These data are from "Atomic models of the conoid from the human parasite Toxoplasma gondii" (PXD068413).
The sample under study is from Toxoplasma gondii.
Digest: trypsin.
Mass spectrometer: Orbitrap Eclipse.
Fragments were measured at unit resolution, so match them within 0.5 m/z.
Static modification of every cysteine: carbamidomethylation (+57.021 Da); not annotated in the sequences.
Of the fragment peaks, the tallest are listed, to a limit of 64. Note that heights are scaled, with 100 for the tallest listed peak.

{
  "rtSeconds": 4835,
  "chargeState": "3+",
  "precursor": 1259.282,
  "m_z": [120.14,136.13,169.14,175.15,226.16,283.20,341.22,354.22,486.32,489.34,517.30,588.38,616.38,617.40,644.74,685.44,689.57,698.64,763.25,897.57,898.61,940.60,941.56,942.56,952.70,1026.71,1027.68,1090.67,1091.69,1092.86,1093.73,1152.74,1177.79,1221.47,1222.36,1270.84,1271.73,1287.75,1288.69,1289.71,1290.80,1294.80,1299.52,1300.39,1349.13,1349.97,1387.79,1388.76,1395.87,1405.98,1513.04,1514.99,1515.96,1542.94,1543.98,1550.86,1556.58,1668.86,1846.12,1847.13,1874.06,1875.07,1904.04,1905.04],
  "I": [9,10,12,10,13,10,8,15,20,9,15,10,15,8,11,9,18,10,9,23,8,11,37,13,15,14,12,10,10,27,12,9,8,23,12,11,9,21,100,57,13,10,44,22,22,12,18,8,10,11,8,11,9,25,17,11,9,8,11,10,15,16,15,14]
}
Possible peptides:
  LSSPSGRPDGVVAATFPAYPQGAYVPSYPGWNSSHR - fairly confident, 90%
Calculated monoisotopic mass: 3774.8179 Da
Matched intensity: 28%
Protein: Uncharacterized protein (TGRH88_050710, A0A7J6JX58)
Location: 2868-2903
Taxon: Toxoplasma gondii
Measured neutral mass: 3774.824 Da
Labelled peaks: 120.14 = immonium F, 136.13 = immonium Y, 175.15 = y1+, 486.32 = y4+, 685.44 = b7+, 689.57 = y18+++ or b15-H2O++, 698.64 = b15++, 897.57 = b9+, 898.61 = b9+ iso1, 940.60 = y8+, 941.56 = y26+++, 1152.74 = b12+, 1287.75 = y11+, 1294.80 = b14+, 1395.87 = b15+, 1542.94 = b16+, 1543.98 = b16+ iso1, 1874.06 = b19+, 1875.07 = b19+ iso1